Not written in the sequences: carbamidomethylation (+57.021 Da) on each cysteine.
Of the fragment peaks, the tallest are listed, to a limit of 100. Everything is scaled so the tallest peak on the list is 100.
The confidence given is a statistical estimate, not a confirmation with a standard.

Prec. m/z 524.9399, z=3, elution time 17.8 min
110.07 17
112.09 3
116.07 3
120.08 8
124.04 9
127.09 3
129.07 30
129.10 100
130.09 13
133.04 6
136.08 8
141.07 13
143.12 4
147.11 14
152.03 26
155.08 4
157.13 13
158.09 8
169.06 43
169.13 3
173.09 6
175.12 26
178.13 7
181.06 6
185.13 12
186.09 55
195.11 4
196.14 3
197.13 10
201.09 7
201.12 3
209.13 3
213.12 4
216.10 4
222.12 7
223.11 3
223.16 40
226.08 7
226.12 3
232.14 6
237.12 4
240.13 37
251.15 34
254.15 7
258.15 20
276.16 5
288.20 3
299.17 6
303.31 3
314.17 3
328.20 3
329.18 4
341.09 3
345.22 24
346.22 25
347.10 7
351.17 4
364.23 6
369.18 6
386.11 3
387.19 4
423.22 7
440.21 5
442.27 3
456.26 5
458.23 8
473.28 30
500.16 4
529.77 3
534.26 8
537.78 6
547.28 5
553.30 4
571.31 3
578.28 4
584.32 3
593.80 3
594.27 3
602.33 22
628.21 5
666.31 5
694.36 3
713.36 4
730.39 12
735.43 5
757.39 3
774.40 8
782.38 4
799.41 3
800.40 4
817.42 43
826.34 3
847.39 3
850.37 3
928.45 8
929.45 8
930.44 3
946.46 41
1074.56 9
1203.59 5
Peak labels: y1 175.12, y2 288.20, y3 345.22, y4 473.28, y5 602.33, y6 730.39, y7 817.42, y8 946.46, y9 1074.56, y9 2+ 537.78, y10 1203.59, y12 2+ 694.36, b2 186.09, b3 299.17, y3-NH3 328.20, y4-NH3 456.26, y5-H2O 584.32, y6-NH3 713.36, y7-H2O 799.41, y7-NH3 800.40, y8-H2O 928.45, b2-NH3 169.06, a2 158.09, int(LAE) 314.17, int(AEK) 329.18, int(EKE-H2O) 369.18, int(EKE) 387.19, int(LAEK) 442.27, int(AEKE) 458.23, R-NH3 immonium 112.09
Potential peptides: {"GQLAEKESQEQGLR": "99%"}
Modifications: none; Molecular formula: C64H109N21O25; Calculated mass: 1571.7903 Da; Precursor error: +4.8 ppm; Intensity explained: 37%; Bond coverage: 12 of 13; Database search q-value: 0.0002; Organism: Mus musculus; Order not fixed by the main ion series: G1-Q2

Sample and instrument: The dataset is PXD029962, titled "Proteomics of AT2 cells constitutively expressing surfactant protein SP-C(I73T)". The sample derives from Mus musculus. The protease used was trypsin. Run on Q Exactive HF, fragmented with HCD.